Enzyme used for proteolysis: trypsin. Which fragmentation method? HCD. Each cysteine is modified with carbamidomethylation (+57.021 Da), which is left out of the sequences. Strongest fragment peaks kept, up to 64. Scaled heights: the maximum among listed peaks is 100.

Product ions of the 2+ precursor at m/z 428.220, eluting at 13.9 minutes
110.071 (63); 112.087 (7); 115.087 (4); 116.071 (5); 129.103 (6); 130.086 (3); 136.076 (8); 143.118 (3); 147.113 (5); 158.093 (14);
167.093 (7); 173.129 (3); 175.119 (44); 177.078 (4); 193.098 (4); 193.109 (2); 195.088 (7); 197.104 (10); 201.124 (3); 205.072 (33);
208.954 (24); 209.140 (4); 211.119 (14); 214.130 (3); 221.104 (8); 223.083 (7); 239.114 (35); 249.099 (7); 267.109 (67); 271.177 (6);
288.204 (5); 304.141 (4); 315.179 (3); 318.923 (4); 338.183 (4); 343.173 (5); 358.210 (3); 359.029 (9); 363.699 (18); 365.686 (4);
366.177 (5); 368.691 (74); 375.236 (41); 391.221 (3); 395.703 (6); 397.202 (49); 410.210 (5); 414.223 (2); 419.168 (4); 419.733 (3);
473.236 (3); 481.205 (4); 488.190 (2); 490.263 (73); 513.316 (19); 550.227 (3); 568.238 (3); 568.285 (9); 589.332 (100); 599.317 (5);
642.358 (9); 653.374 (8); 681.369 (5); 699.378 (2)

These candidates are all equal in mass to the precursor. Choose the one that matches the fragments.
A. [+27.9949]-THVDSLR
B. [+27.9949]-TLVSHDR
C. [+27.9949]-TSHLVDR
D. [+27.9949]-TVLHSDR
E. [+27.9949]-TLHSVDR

Answer: A
How many b and y ions match? 10 for A, 2 for B, 2 for C, 2 for D and 2 for E.

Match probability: 85%
Fragment ions:
Imm-H	110.07
Imm-R-NH3	112.09
y1-NH3	158.09
int. SL-CO	173.13
y1	175.12
int. SL	201.12
a2	239.11
b2-H2O	249.10
b2	267.11
y2-NH3	271.18
y2	288.20
a3	338.18
y3-NH3	358.21
y6^2	363.70
b3	366.18
y3	375.24
y4-NH3	473.24
b4	481.21
y4	490.26
b5-H2O	550.23
b5	568.24
y5	589.33